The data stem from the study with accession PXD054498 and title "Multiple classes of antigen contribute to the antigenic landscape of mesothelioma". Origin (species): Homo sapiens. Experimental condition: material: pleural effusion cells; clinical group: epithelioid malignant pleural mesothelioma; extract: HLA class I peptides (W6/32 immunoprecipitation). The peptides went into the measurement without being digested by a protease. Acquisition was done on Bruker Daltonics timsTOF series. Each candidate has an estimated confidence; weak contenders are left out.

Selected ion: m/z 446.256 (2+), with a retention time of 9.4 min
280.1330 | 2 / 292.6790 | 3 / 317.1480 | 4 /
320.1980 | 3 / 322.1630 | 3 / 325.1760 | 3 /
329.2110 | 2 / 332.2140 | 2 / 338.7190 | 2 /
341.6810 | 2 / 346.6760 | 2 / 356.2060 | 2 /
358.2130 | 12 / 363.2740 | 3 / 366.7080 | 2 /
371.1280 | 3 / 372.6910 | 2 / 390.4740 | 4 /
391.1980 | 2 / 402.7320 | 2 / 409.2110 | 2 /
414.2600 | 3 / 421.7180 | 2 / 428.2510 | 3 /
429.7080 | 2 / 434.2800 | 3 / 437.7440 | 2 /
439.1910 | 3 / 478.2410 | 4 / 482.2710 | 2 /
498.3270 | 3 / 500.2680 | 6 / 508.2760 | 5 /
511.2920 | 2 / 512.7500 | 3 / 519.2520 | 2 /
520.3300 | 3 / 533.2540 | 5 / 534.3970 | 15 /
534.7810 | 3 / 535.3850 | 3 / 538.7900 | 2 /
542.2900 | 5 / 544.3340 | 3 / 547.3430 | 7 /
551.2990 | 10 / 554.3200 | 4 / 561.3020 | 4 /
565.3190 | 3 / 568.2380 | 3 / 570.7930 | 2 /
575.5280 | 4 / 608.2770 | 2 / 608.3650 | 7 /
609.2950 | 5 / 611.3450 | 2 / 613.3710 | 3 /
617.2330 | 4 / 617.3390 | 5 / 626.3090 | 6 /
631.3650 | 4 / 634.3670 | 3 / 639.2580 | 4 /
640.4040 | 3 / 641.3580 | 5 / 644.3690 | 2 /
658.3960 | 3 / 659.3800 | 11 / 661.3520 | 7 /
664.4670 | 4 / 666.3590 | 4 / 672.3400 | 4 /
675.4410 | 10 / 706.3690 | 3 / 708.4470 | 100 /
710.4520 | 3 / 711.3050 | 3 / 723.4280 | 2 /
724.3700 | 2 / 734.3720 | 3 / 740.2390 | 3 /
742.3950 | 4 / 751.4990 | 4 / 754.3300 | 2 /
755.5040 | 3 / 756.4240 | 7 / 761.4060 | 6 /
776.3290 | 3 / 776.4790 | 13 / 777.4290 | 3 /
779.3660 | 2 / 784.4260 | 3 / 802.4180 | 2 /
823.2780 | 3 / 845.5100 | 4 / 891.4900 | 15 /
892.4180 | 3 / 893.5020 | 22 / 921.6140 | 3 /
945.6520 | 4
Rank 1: DTKSKVTL, very likely
Modifications: none
Elemental formula: C38H70N10O14
Backbone bonds with an ion: 5 of 7
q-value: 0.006
Organism: Homo sapiens
Order not fixed by the main ion series: S4-K5, T7-L8
Fragment matches:
329.2110 → y6-H2O++
332.2140 → y3
437.7440 → precursor-NH3++
542.2900 → b5-H2O
547.3430 → y5
641.3580 → b6-H2O
658.3960 → y6-NH3
659.3800 → b6
675.4410 → y6
742.3950 → b7-H2O
776.4790 → y7